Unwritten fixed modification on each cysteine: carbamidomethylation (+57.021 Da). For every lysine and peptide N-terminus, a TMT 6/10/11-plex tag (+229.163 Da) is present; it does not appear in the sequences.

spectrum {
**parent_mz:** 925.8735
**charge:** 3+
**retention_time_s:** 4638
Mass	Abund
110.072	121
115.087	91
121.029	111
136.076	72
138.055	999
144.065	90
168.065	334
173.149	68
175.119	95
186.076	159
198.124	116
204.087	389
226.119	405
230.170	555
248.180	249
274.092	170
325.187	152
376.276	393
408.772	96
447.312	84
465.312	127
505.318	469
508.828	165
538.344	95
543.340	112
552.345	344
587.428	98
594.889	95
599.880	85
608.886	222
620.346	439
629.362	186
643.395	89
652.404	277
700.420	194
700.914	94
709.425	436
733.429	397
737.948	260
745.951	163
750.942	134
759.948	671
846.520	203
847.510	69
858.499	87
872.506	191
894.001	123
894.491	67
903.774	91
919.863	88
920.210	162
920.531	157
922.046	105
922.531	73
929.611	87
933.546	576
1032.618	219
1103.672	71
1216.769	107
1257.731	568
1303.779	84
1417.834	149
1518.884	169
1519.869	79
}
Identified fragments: 198.124 = PQ-CO internal, 226.119 = PQ internal, 230.170 = whole tag, 325.187 = PQV internal, 376.276 = y1, 408.772 = b3²⁺, 465.312 = b4²⁺, 505.318 = y2, 508.828 = b5²⁺, 543.340 = b6-H2O²⁺, 552.345 = b6²⁺, 587.428 = b1, 599.880 = b7-H2O²⁺, 608.886 = b7²⁺, 620.346 = y3, 629.362 = y9²⁺, 643.395 = b8-H2O²⁺, 652.404 = b8²⁺, 700.420 = b9-H2O²⁺, 700.914 = b9-NH3²⁺, 709.425 = b9²⁺, 733.429 = y4, 750.942 = b10-H2O²⁺, 759.948 = b10²⁺, 846.520 = y5, 872.506 = b12²⁺, 919.863 = precursor-H2O³⁺, 922.046 = b13²⁺, 929.611 = b4, 933.546 = y6, 1032.618 = y7, 1103.672 = b6, 1216.769 = b7, 1257.731 = y9, 1417.834 = b9, 1518.884 = b10
Sequence: KTQLSSLSNTPQVSLLDEK
How sure: 99%
Formula: C113[13C]12H214N27[15N]3O39
Theoretical neutral mass: 2774.5998 Da
Mass error: -0.4 ppm
Explained intensity: 65%
Cleavages seen: 16 of 18
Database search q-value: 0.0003

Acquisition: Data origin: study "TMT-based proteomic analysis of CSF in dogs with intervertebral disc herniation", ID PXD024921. Material from Canis lupus familiaris was analysed. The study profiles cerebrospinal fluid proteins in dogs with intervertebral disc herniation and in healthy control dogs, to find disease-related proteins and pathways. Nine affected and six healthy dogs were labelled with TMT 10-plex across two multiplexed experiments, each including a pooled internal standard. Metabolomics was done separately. Experimental condition: material: cerebrospinal fluid; multiplexed groups: intervertebral disc herniation and healthy control, with pooled internal standard. The protease here was trypsin. Data were collected on Q Exactive Plus.